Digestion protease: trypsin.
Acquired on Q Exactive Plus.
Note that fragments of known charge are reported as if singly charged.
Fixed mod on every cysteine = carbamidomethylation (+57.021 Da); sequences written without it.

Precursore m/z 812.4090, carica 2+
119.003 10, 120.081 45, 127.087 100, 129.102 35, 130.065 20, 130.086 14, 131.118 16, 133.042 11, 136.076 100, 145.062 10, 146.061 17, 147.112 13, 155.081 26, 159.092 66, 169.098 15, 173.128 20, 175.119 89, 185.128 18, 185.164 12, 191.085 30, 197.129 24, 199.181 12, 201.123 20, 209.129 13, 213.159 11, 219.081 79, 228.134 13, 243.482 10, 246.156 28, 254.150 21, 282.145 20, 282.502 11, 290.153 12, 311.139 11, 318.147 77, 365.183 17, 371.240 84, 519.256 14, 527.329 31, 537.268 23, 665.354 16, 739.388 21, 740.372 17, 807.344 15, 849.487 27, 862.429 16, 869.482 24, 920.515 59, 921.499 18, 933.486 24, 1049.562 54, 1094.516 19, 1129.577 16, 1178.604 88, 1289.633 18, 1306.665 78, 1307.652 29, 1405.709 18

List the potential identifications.
M(ox)AVQEEAALTEIFR
Match probability: 99%

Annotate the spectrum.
{"175.119": "y1", "1178.604": "y10", "219.081": "b2", "1306.665": "y11", "318.147": "b3", "920.515": "y8", "1049.562": "y9", "120.081": "Imm-F", "191.085": "a2", "849.487": "y7", "155.081": "b2-CH4SO", "254.150": "b3-CH4SO", "1405.709": "y12", "1289.633": "y11-NH3", "665.354": "y5", "290.153": "a3"}

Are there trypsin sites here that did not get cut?
Missed sites: 0.

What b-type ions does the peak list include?
b2 and b3.

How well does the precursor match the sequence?
We calculate m/z 812.4060, so the error is +3.7 ppm.

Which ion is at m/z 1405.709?
That peak, m/z 1405.709, is y12: the last 12 residues (VQEEAALTEIFR), charge 1+.